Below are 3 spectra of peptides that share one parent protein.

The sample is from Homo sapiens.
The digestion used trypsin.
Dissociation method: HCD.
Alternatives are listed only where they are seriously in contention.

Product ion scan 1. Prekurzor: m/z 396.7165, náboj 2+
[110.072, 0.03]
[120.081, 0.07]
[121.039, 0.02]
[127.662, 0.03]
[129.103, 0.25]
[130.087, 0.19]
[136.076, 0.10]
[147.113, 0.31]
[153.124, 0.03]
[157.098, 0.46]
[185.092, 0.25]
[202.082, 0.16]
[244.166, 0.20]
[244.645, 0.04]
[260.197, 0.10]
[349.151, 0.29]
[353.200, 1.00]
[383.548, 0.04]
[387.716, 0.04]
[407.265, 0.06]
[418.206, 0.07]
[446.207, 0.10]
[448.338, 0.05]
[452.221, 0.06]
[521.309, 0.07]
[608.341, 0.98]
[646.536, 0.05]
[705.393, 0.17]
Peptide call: SPSNFLK
Match confidence: secure, 99%
Explained peaks: 147.113 y1, 260.197 y2, 407.265 y3, 521.309 y4, 608.341 y5, 705.393 y6, 353.200 y6 2+, 185.092 b2, 129.103 y1-H2O, 130.087 y1-NH3, 157.098 a2, 202.082 int. SN, 349.151 int. SNF, 446.207 int. PSNF, 120.081 F immonium

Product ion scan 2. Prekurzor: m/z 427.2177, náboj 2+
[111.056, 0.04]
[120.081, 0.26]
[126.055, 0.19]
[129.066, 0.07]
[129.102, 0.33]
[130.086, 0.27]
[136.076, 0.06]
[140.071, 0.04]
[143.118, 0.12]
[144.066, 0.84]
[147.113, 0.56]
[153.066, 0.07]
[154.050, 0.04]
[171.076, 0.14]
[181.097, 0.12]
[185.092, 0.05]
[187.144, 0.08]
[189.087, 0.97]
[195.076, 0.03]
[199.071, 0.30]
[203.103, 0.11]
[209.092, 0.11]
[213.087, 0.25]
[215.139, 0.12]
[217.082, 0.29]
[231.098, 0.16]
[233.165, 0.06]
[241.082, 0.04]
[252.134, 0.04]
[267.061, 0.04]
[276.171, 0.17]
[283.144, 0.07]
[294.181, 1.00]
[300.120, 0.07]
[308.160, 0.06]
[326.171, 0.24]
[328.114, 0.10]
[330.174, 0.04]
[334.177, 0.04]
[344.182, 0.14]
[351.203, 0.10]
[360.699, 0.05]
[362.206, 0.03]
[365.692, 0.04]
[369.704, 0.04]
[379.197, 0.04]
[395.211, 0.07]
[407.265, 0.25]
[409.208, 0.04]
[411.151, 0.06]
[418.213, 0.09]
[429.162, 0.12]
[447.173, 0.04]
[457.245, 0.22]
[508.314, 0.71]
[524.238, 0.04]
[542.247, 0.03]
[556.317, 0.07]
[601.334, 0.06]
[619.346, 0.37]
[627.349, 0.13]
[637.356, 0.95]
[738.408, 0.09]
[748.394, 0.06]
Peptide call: DTETLFK
Match confidence: secure, 99%
Explained peaks: 147.113 y1, 294.181 y2, 407.265 y3, 508.314 y4, 637.356 y5, 738.408 y6, 369.704 y6 2+, 217.082 b2, 447.173 b4, 129.102 y1-H2O, 130.086 y1-NH3, 276.171 y2-H2O, 619.346 y5-H2O, 360.699 y6-H2O 2+, 199.071 b2-H2O, 328.114 b3-H2O, 429.162 b4-H2O, 542.247 b5-H2O, 189.087 a2, 418.213 precursor-H2O 2+, 187.144 int. TL-CO, 203.103 int. TE-CO, 213.087 int. TE-H2O, 215.139 int. TL, 231.098 int. TE, 326.171 int. ETL-H2O, 344.182 int. ETL, 362.206 int. TLF, 120.081 F immonium

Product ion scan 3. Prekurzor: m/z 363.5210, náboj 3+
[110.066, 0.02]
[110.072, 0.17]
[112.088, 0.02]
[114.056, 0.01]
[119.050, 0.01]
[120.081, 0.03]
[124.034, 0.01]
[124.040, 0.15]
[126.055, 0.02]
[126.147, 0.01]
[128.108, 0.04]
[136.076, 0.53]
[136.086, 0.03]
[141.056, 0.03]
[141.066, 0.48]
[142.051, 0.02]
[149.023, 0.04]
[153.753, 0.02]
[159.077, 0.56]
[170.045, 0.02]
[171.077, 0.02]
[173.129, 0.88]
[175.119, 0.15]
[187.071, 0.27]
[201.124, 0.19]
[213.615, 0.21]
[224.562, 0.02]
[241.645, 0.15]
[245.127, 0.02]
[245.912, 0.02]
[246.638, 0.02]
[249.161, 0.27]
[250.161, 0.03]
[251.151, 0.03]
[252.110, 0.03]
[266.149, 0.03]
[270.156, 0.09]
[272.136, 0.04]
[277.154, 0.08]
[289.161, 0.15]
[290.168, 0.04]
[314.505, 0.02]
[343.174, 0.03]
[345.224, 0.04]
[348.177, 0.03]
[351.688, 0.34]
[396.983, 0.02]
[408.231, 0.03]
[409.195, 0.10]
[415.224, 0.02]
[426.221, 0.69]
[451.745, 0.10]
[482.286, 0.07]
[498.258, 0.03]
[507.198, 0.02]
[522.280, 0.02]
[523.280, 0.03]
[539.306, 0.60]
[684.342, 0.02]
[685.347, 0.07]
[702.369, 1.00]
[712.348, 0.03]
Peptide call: GESIYLHNR
Match confidence: secure, 99%
Explained peaks: 175.119 y1, 289.161 y2, 426.221 y3, 213.615 y3 2+, 539.306 y4, 270.156 y4 2+, 702.369 y5, 351.688 y5 2+, 408.231 y6 2+, 451.745 y7 2+, 187.071 b2, 272.136 y2-NH3, 409.195 y3-NH3, 522.280 y4-NH3, 685.347 y5-NH3, 343.174 y5-NH3 2+, 159.077 a2, 173.129 int. SI-CO, 201.124 int. SI, 249.161 int. IY-CO, 251.151 int. LH, 252.110 int. HN, 277.154 int. IY, 110.072 H immonium, 112.088 R-NH3 immonium, 136.076 Y immonium

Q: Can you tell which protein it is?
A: Golgi-associated RAB2 interactor protein 2 (GARIN2, Q8N9W8).

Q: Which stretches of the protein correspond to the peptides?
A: GESIYLHNR (58-66), DTETLFK (99-105), SPSNFLK (404-410).

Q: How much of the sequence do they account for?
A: They cover 23 of 422 residues (5%).